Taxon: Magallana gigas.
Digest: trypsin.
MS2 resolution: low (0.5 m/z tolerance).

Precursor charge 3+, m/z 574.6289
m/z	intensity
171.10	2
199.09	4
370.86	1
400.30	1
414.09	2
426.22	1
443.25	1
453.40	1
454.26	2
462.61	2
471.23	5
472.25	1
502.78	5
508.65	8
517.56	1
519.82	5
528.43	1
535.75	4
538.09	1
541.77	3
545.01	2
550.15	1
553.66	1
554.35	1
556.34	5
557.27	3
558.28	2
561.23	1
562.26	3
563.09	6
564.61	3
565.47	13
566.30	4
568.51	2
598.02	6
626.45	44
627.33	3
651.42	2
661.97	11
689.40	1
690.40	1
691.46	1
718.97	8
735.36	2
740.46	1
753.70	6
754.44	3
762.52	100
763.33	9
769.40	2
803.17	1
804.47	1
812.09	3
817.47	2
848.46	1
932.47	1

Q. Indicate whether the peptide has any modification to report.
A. Yes, the peptide is modified: carbamidomethylation on C13.

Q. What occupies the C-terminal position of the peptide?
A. Lysine [K].

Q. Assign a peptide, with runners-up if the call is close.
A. VVSNAGGVNPHGC(cam)AAALK
P(correct): 0.99

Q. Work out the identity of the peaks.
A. y9^2 462.61 | y10^2 519.82 | y12^2 598.02 | y13^2 626.45 | y14^2 661.97 | y15^2 718.97 | y16^2 762.52 | y17^2 812.09 | y17^3 541.77 | b2 199.09 | b5 471.23 | a2 171.10 | b5+i 472.25